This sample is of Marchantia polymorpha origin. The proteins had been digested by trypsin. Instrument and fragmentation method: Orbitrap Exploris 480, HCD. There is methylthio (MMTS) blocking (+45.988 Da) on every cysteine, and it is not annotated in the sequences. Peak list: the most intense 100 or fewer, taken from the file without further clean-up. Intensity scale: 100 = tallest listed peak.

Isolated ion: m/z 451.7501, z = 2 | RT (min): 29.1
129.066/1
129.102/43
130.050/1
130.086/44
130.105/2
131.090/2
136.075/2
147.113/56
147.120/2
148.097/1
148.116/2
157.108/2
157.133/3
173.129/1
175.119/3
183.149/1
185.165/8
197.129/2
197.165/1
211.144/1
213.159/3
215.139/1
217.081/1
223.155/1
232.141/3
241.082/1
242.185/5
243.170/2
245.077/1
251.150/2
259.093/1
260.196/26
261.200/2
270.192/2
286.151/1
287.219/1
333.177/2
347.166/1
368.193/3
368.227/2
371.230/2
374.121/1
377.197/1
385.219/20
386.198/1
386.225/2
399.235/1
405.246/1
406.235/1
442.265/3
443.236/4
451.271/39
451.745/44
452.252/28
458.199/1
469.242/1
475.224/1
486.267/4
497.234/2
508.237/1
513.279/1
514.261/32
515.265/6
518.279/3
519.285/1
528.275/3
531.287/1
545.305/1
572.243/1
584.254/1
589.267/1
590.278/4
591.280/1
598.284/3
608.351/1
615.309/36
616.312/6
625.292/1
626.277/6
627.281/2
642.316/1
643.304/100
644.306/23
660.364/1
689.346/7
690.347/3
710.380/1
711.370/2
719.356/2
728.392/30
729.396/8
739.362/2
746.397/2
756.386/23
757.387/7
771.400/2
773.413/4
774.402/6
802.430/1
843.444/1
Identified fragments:
147.113  y1+
260.196  y2+
518.279  y4+
746.397  y6+
270.192  b2+
385.219  b3+
514.261  b4+
643.304  b5+
756.386  b6+
129.102  y1-H2O+
130.086  y1-NH3+
242.185  y2-H2O+
243.170  y2-NH3+
371.230  y3-H2O+
368.193  b3-NH3+
497.234  b4-NH3+
625.292  b5-H2O+
626.277  b5-NH3+
739.362  b6-NH3+
486.267  a4+
615.309  a5+
728.392  a6+
443.236  precursor-NH3++
217.081  internal DE-CO
241.082  internal EE-H2O
245.077  internal DE
259.093  internal EE
374.121  internal DEE
130.105  y1-H2O+ iso1
131.090  y1-NH3+ iso1
148.116  y1+ iso1
261.200  y2+ iso1
386.225  b3+ iso1
515.265  b4+ iso1
519.285  y4+ iso1
616.312  a5+ iso1
627.281  b5-NH3+ iso1
644.306  b5+ iso1
729.396  a6+ iso1
757.387  b6+ iso1
Interpretation: RIDEELK
Certainty: about even
Other possibilities: RLDEELK (about even)
Leucine and isoleucine cannot be told apart here.